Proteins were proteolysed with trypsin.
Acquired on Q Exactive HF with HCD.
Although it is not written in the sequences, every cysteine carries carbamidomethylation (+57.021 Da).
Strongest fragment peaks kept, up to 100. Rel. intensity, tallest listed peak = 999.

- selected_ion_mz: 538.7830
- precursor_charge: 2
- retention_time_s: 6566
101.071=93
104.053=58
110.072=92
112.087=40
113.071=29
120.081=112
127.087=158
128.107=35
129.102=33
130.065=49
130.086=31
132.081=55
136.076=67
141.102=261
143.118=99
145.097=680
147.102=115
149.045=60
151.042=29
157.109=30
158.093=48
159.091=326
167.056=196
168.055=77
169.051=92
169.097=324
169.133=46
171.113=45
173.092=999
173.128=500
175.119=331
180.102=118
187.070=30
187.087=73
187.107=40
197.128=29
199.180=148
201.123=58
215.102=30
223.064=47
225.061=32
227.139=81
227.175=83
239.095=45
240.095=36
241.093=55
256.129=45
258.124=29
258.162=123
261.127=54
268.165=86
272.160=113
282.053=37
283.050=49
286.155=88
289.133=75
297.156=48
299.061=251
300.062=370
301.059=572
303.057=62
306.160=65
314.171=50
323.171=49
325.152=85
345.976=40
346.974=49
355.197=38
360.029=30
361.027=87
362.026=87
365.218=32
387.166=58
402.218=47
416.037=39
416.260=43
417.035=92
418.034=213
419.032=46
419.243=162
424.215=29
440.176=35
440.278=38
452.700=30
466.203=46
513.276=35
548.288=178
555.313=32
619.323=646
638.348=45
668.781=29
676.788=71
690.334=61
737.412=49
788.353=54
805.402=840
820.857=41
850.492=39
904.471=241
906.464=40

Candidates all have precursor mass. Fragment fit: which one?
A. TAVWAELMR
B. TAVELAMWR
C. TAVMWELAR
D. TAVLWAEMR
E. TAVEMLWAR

A

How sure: 0.99
Labelled peaks:
m/z 104.053: imm(M)
m/z 112.087: imm(R-NH3)
m/z 143.118: AV-CO internal
m/z 145.097: a2
m/z 157.109: y1-H2O
m/z 158.093: y1-NH3
m/z 159.091: imm(W)
m/z 171.113: AV internal
m/z 173.092: b2
m/z 175.119: y1
m/z 258.124: WA internal
m/z 258.162: VW-CO internal
m/z 272.160: b3
m/z 286.155: VW internal
m/z 289.133: y2-NH3
m/z 306.160: y2
m/z 314.171: AEL internal
m/z 387.166: WAE internal
m/z 402.218: y3-NH3
m/z 419.243: y3
m/z 548.288: y4
m/z 619.323: y5
m/z 805.402: y6
m/z 904.471: y7